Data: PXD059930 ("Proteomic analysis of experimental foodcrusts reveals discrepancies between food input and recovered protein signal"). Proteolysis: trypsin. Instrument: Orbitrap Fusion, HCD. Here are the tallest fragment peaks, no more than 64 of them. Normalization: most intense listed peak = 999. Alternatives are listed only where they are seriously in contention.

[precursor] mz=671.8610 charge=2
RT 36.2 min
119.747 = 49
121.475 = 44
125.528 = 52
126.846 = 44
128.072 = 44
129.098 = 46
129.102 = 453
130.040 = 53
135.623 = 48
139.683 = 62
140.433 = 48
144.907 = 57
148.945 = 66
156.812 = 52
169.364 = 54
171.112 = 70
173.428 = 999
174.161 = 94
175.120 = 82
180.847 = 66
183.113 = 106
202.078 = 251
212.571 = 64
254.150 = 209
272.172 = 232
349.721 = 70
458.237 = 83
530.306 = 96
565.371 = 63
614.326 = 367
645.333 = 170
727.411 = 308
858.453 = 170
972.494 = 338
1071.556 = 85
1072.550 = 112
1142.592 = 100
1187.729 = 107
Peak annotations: 175.120 y1; 183.113 b2-18; 254.150 b3-18; 272.172 y2; 458.237 y4; 614.326 y6; 727.411 y7; 858.453 y8; 972.494 y9; 1071.556 b11; 1072.550 b11 isotope; 1142.592 y11
Possible sequences:
1) ISAVNMIGVGEPR (high, 99%)
Molecular formula: C57H99N17O18S | Calculated monoisotopic mass: 1341.7075 Da | Share of listed intensity explained: 40% | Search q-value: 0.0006 | Protein: Titin (LOC106582275, A0A1S3NZ45) | Organism: Salmo salar | Neutral mass: 1341.707 Da | Order not shown by the fragments: I1-S2, A3-V4, G8-V9, G10-E11